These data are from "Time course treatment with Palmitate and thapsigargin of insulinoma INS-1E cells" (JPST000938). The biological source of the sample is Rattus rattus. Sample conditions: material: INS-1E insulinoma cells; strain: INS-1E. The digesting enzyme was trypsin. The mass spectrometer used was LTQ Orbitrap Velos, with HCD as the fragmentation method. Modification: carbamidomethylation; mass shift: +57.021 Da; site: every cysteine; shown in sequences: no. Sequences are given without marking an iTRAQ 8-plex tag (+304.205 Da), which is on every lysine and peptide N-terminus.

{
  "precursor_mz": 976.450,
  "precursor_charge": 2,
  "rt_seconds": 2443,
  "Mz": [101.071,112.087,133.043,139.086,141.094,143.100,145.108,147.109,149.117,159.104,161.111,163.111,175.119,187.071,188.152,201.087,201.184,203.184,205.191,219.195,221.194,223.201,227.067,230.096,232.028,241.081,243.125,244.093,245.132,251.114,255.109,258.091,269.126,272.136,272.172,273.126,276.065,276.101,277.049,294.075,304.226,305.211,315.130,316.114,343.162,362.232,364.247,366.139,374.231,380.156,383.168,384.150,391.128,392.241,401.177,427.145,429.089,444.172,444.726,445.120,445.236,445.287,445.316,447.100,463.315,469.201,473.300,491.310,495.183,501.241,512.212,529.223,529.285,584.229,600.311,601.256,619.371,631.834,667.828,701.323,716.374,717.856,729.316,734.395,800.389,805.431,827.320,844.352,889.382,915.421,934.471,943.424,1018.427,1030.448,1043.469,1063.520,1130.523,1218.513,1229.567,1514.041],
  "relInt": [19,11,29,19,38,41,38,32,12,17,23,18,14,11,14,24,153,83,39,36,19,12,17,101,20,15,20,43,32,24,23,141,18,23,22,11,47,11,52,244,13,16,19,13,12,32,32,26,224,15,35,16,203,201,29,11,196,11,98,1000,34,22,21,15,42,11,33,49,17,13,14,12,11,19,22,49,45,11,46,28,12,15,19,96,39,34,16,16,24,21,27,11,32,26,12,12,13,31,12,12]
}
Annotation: 294.075: y2 | 391.128: y3 | 889.382: y7 | 1018.427: y8 | 1218.513: y10 | 392.241: b1 | 491.310: b2 | 619.371: b3 | 734.395: b4 | 805.431: b5 | 934.471: b6 | 1063.520: b7 | 667.828: b9^2 | 276.065: y2-H2O | 473.300: b2-H2O | 364.247: a1 | 463.315: a2 | 315.130: internal QDA | 316.114: internal DAE | 343.162: internal VQD | 383.168: internal ERD-H2O | 401.177: internal ERD | 444.172: internal QDAE | 101.071: imm(Q) | 112.087: imm(R-NH3) | 133.043: imm(C(cam)) | 305.211: cleaved tag
First choice: SVQDAEERDQVPCD
Confidence in the match: 0.99
Modifications: only the fixed ones | Molecular formula: C71[13C]7H126N23[15N]O32S | Calculated mass: 1950.8896 Da | Matched intensity: 29% | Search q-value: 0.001 | Source protein: Protein SHQ1 homolog (Shq1, A6IBH9) | Location: 572-585 | Measured neutral mass: 1950.885 Da | Order not fixed by the main ion series: R8-D9, Q10-V11, C13-D14